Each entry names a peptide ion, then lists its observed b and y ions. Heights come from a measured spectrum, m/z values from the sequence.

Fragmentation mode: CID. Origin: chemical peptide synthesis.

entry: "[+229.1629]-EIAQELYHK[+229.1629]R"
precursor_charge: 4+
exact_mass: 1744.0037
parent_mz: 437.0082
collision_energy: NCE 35
mass: [175.119, 223.817, 266.692, 278.171, 315.866, 335.222, 359.213, 401.566, 416.753, 425.245, 472.297, 473.295, 524.305, 537.817, 543.334, 601.846, 637.364, 671.393, 693.906, 800.435]
RelativeIntensity: [8, 1, 2, 2, 6, 8, 14, 29, 83, 16, 61, 98, 7, 100, 51, 43, 3, 11, 5, 10]
ion: ["y1", "y3^3", "y2^2", "y4^3", "y5^3", "y3^2", "b1", "y7^3", "y4^2", "y8^3", "b2", "y5^2", "b9^3", "y6^2", "b3", "y7^2", "y8^2", "b4", "y9^2", "b5"]

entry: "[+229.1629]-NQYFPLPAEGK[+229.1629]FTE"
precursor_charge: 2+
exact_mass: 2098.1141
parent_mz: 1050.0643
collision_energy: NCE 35
mass: [344.213, 472.272, 554.298, 635.335, 732.900, 753.434, 782.403, 810.456, 814.432, 852.480, 878.461, 879.456, 926.014, 939.498, 976.538, 992.540, 1010.536, 1089.593, 1107.588, 1160.630, 1220.672, 1289.673, 1317.725, 1346.694, 1464.794, 1627.857, 1755.916]
RelativeIntensity: [5, 21, 1, 42, 3, 8, 66, 30, 3, 21, 3, 12, 20, 31, 31, 44, 9, 5, 71, 8, 7, 16, 100, 3, 31, 11, 3]
ion: ["b1", "b2", "y8^2", "b3", "y11^2", "y4", "b4", "y5", "y12^2", "b11^2", "y13^2", "b5", "b12^2", "y6", "b13^2", "b6", "y7", "b7", "y8", "b8", "y9", "b9", "y10", "b10", "y11", "y12", "y13"]

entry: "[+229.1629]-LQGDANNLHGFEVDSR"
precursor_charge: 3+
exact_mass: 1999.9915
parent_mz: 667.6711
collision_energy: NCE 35
mass: [262.151, 343.254, 473.723, 476.246, 528.334, 605.289, 643.361, 698.862, 714.398, 752.357, 763.383, 809.379, 812.918, 828.441, 829.880, 870.431, 913.947, 942.484, 946.438, 1055.568]
RelativeIntensity: [22, 1, 5, 2, 4, 2, 11, 3, 2, 3, 3, 16, 2, 2, 1, 100, 1, 6, 9, 10]
ion: ["y2", "b1", "y8^2", "y4", "b3", "y5", "b4", "b11^2", "b5", "y6", "b12^2", "y7", "b13^2", "b6", "y15^2", "b14^2", "b15^2", "b7", "y8", "b8"]

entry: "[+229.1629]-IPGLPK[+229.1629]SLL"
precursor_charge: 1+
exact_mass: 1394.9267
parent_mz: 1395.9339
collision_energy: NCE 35
mass: [610.413, 786.529, 899.613, 956.634, 1053.687, 1064.723, 1151.755, 1264.839]
RelativeIntensity: [4, 30, 3, 1, 100, 5, 5, 9]
ion: ["b4", "y5", "y6", "y7", "y8", "b6", "b7", "b8"]

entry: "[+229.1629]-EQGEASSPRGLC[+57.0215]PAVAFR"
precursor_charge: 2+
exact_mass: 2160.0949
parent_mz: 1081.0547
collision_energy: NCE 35
mass: [359.213, 487.271, 492.293, 544.293, 573.814, 622.340, 660.383, 673.335, 744.891, 751.367, 809.412, 820.413, 831.405, 835.412, 837.923, 884.946, 901.952, 918.437, 920.465, 933.497, 990.519, 993.999, 1171.590, 1228.612, 1243.673, 1330.705, 1341.696, 1488.774, 1501.727, 1768.885, 1839.922, 1986.990]
RelativeIntensity: [14, 21, 7, 14, 7, 14, 36, 57, 71, 7, 7, 21, 29, 29, 43, 43, 100, 43, 57, 21, 71, 57, 29, 7, 29, 7, 7, 36, 7, 21, 7, 50]
ion: ["b1", "b2", "y4", "b3", "y10^2", "y11^2", "y6", "b4", "y14^2", "b12^2", "y15^2", "y7", "b6", "b14^2", "y16^2", "b15^2", "y17^2", "b7", "b16^2", "y8", "y9", "b17^2", "b9", "b10", "y11", "y12", "b11", "y14", "b12", "b15", "b16", "b17"]

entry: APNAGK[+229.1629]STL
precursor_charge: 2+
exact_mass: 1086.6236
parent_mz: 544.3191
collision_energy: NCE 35
mass: [233.150, 283.140, 320.182, 339.223, 354.177, 367.734, 384.732, 403.253, 411.199, 428.248, 460.274, 478.772, 508.801, 677.440, 734.461, 768.457, 805.498, 855.489, 919.541, 956.536]
RelativeIntensity: [3, 10, 4, 2, 12, 5, 24, 5, 4, 43, 48, 100, 36, 10, 39, 34, 24, 5, 17, 1]
ion: ["y2", "b3", "y3", "y4^2", "b4", "y5^2", "b6^2", "y6^2", "b5", "b7^2", "y7^2", "b8^2", "y8^2", "y4", "y5", "b6", "y6", "b7", "y7", "b8"]

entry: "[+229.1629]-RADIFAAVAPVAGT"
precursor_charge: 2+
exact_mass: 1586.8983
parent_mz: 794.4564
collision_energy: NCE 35
mass: [386.271, 444.245, 487.785, 515.282, 537.319, 572.335, 614.351, 621.364, 670.898, 685.419, 706.417, 734.927, 756.425, 832.488, 903.525, 974.562, 1016.578, 1073.630, 1144.668, 1340.789, 1411.826]
RelativeIntensity: [1, 31, 22, 16, 34, 70, 1, 27, 76, 8, 79, 57, 1, 6, 12, 20, 1, 58, 100, 5, 1]
ion: ["b1", "y5", "b7^2", "y6", "b8^2", "b3", "y7", "b10^2", "b11^2", "b4", "b12^2", "b13^2", "y9", "b5", "b6", "b7", "y11", "b8", "b9", "b11", "b12"]

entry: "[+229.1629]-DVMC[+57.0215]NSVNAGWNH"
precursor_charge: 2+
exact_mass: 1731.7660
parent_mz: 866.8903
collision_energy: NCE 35
mass: [270.120, 345.197, 444.266, 456.199, 513.220, 575.306, 579.741, 584.258, 645.261, 694.795, 698.300, 735.337, 797.369, 849.380, 884.401, 936.412, 998.444, 1035.480, 1149.523, 1158.474, 1220.560, 1277.582, 1289.515, 1388.583, 1463.661, 1577.704]
RelativeIntensity: [3, 16, 6, 3, 12, 10, 3, 12, 4, 4, 18, 9, 15, 100, 6, 14, 4, 32, 25, 6, 25, 20, 8, 4, 23, 29]
ion: ["y2", "b1", "b2", "y3", "y4", "b3", "y10^2", "y5", "y11^2", "y12^2", "y6", "b4", "y7", "b5", "y8", "b6", "y9", "b7", "b8", "y10", "b9", "b10", "y11", "y12", "b11", "b12"]

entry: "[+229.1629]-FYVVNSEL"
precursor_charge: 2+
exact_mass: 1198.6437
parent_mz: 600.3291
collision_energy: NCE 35
mass: [261.145, 348.177, 377.239, 462.219, 540.302, 561.288, 639.370, 660.356, 738.439, 823.420, 852.482, 939.514, 1068.556]
RelativeIntensity: [11, 15, 7, 41, 11, 26, 63, 7, 100, 4, 81, 41, 26]
ion: ["y2", "y3", "b1", "y4", "b2", "y5", "b3", "y6", "b4", "y7", "b5", "b6", "b7"]

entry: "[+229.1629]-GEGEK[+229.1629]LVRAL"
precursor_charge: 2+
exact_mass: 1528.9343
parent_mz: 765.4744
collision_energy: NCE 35
mass: [287.192, 359.240, 416.234, 458.309, 464.829, 473.256, 480.282, 536.824, 557.861, 571.393, 586.358, 602.298, 622.382, 664.409, 699.927, 928.651, 959.556, 1057.693, 1072.640, 1114.715, 1171.709, 1243.757]
RelativeIntensity: [8, 11, 31, 10, 24, 6, 5, 15, 70, 15, 37, 57, 8, 100, 52, 59, 15, 5, 13, 54, 16, 8]
ion: ["b1", "y3", "b2", "y4", "y6^2", "b3", "b5^2", "b6^2", "y8^2", "y5", "b7^2", "b4", "y9^2", "b8^2", "b9^2", "y6", "b5", "y7", "b6", "y8", "b7", "y9"]